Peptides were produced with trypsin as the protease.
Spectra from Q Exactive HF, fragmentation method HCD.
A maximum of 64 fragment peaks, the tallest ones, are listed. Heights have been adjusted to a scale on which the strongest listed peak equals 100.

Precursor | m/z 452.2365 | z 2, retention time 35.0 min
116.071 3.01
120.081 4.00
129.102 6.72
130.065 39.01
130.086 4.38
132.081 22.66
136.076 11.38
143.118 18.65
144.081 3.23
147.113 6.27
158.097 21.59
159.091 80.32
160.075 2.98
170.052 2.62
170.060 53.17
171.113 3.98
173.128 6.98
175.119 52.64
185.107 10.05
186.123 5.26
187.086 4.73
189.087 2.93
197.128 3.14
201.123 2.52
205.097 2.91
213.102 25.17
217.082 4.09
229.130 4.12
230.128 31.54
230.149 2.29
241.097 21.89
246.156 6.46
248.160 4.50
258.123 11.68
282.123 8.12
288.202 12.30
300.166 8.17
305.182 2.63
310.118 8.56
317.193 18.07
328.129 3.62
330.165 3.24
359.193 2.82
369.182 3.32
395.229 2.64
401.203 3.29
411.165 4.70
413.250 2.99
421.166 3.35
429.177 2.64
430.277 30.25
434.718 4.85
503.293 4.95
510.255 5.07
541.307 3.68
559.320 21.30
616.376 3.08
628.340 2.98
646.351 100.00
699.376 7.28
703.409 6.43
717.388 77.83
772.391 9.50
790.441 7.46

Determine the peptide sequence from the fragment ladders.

The precursor has m/z 452.2365 and charge 2+, which gives a neutral mass of 902.458 Da.

y-ion series, C-terminus onward, starting at 19.018 (water plus a proton):
y1 175.119: +156.101 = R
y2 246.156: +71.037 = A
y3 317.193: +71.037 = A
y4 430.277: +113.084 = L/I
y5 559.320: +129.043 = E
y6 646.351: +87.031 = S
y7 717.388: +71.037 = A
From the last y ion to the whole peptide (MH+): 186.08 = W

matched_peptide = WASEIAAR; calculated_mass = 902.461 Da. The mass differences alone cannot distinguish L from I.

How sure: near certain
Matched peaks: y6 = 646.351, immonium W = 159.091, y7 = 717.388, y1 = 175.119, a2 = 230.128, y4 = 430.277, y5 = 559.320, y3 = 317.193, b2 = 258.123, y3-NH3 = 300.166, y7-H2O = 699.376, y2 = 246.156, y2-NH3 = 229.130, internal SE = 217.082, y5-H2O = 541.307, internal ASEI = 401.203, internal SEI = 330.165, y4-NH3 = 413.250, y6-H2O = 628.340, internal SE-CO = 189.087